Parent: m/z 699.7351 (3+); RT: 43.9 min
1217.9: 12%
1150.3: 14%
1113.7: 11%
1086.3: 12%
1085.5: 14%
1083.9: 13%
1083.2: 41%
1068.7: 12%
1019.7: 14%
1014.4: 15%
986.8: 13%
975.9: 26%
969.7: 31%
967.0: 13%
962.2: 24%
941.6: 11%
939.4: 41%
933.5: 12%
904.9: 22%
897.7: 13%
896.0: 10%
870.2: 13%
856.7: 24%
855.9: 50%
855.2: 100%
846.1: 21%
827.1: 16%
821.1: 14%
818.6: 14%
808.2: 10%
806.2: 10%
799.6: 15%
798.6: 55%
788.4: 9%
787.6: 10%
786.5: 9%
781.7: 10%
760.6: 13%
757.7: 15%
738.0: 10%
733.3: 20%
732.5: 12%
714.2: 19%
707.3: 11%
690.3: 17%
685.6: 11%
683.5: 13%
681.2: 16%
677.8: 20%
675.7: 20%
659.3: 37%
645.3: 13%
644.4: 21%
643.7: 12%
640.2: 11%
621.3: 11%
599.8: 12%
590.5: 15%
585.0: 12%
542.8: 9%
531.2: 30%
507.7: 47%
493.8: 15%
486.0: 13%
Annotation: 507.7 -> y_10++; 590.5 -> b_12++; 733.3 -> b_15++; 846.1 -> y_8+; 897.7 -> b_18++; 975.9 -> b_20++; 1014.4 -> y_10+; 1083.2 -> b_11+
Peptide call: AIADLSKDVGIPATISELGVK
Chance of being right: 0.80
Precursor neutral mass: 2096.183 Da

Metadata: Taxonomy: Trichococcus patagoniensis. The study examines cold adaptation in the psychrotolerant bacterium Trichococcus patagoniensis, which grows best at 30 °C but can grow below 0 °C and produces exopolysaccharide in the cold. Proteomes of cells grown at 0 °C and 30 °C were compared in quadruplicate cultures. Each sample was split into 4 gel slices, and the exopolysaccharide was characterised. Sample details: strain: DSM 18806T; material: cells; treatment: growth at 30 °C; extract: French press lysate, in-gel tryptic digest; fraction: gel slice b. Proteins were proteolysed with trypsin. Instrument: LTQ Orbitrap; fragmentation: CID. Low-resolution MS/MS; allow 0.5 m/z on fragment masses.